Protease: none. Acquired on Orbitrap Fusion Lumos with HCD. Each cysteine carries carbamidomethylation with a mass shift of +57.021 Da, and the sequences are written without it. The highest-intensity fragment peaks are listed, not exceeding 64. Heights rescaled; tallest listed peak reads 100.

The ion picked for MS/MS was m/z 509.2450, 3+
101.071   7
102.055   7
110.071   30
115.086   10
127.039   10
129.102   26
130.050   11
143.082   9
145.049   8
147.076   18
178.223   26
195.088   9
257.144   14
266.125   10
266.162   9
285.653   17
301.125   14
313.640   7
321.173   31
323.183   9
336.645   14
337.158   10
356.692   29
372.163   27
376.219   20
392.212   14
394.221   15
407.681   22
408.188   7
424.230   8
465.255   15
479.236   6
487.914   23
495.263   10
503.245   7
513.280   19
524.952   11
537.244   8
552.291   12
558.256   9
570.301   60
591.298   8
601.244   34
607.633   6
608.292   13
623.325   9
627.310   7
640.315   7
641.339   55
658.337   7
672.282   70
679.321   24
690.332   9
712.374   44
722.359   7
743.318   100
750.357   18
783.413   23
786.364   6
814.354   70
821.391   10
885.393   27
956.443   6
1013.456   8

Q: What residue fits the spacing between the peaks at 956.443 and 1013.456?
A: Gap of 57.013 observed, consistent with residue mass 57.021 for glycine (G).

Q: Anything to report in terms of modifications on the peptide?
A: Yes, this peptide has cyclisation to pyroglutamate on the N-terminus and oxidation on M3.

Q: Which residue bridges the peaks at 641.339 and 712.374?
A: Measured gap 71.035 versus residue mass 71.037: a match to alanine (A).

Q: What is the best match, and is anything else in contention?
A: {"(pyro)-QRM(ox)ADAAAAAGHKTQ": "99%"}

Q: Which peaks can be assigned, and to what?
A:
147.076: y1 +Q
376.219: y3 +KT
513.280: y4 +H
257.144: y4^2
570.301: y5 +G
285.653: y5^2
641.339: y6 +A
321.173: y6^2
712.374: y7 +A
356.692: y7^2
783.413: y8 +A
392.212: y8^2
601.244: b5
301.125: b5^2
672.282: b6 +A
336.645: b6^2
743.318: b7 +A
372.163: b7^2
814.354: b8 +A
407.681: b8^2
885.393: b9 +A
956.443: b10 +A
1013.456: b11 +G
690.332: b14^2 +HKT
130.050: y1-17
495.263: y4-18
552.291: y5-18
623.325: y6-18
537.244: b5-64
679.321: b7-64
750.357: b8-64
821.391: b9-64
786.364: a8
487.914: precursor-64^3
503.245: precursor-18^3
115.086: internal-AA-28
143.082: internal-AA
195.088: internal-GH
266.125: internal-AGH
266.162: internal-HK
323.183: internal-GHK
394.221: internal-AGHK
424.230: internal-GHKT
101.071: imm(Q)
110.071: imm(H)

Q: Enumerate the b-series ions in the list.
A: b5, b6, b7, b8, b9, b10, b11 and b14.

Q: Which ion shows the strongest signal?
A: m/z 743.318 is identified as b7, representing the first 7 residues (QRMADAA), charge 1+.

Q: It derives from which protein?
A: Oleosin (LOC123447301, A0A8I6XLI2, Hordeum vulgare), residues 202 to 216 (other genes whose proteins hold it: 1).